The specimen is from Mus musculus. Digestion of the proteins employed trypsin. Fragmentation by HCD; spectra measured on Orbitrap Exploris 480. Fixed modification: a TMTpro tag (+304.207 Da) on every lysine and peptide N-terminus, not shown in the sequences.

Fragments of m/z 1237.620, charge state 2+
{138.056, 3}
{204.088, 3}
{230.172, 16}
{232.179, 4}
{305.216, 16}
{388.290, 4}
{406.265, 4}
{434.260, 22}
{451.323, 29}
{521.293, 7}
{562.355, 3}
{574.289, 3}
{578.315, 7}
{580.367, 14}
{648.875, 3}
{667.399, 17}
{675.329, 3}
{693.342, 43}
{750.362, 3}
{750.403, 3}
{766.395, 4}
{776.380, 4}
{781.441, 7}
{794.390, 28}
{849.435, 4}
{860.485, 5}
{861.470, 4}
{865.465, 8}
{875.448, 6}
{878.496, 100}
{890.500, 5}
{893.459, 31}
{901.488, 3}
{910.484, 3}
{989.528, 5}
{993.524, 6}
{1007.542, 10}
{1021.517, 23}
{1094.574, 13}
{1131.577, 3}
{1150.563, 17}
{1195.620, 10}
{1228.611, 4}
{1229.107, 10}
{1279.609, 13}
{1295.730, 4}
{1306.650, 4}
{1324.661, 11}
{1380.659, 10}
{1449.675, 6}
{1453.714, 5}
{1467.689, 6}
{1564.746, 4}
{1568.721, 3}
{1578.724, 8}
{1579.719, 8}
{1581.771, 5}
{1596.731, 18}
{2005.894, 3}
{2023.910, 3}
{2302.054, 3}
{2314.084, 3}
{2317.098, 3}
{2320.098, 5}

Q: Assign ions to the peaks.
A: 305.216 [cleaved tag] | 406.265 [a1] | 434.260 [b1] | 451.323 [y1] | 521.293 [b2] | 562.355 [y2-H2O] | 578.315 [b3] | 580.367 [y2] | 667.399 [y3] | 675.329 [b4-H2O] | 693.342 [b4] | 766.395 [a5] | 776.380 [b5-H2O] | 781.441 [y4] | 794.390 [b5] | 860.485 [y5-H2O] | 861.470 [y5-NH3] | 865.465 [a6] | 875.448 [b6-H2O] | 878.496 [y5] | 893.459 [b6] | 989.528 [y6-H2O] | 993.524 [a7] | 1007.542 [y6] | 1021.517 [b7] | 1094.574 [y7] | 1150.563 [b8] | 1195.620 [y8] | 1228.611 [precursor-H2O++] | 1229.107 [precursor-NH3++] | 1279.609 [b9] | 1306.650 [y9-H2O] | 1324.661 [y9] | 1380.659 [b10] | 1449.675 [b11-H2O] | 1453.714 [y10] | 1467.689 [b11] | 1564.746 [y11-NH3] | 1578.724 [b12-H2O] | 1579.719 [b12-H2O isotope] | 1581.771 [y11] | 1596.731 [b12] | 2005.894 [b16-H2O] | 2023.910 [b16]

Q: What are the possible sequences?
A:
1) ESGDTVQEETSEPNSEK, probability 99%

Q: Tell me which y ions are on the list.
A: y1, y2, y3, y4, y5, y6, y7, y8, y9, y10 and y11.

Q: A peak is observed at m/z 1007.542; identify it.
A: The annotation at m/z 1007.542 is y6, which stands for the last 6 residues (EPNSEK), charge 1+.

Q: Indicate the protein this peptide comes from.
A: p21-activated protein kinase-interacting protein 1 (Pak1ip1, Q9DCE5), residues 330 to 346.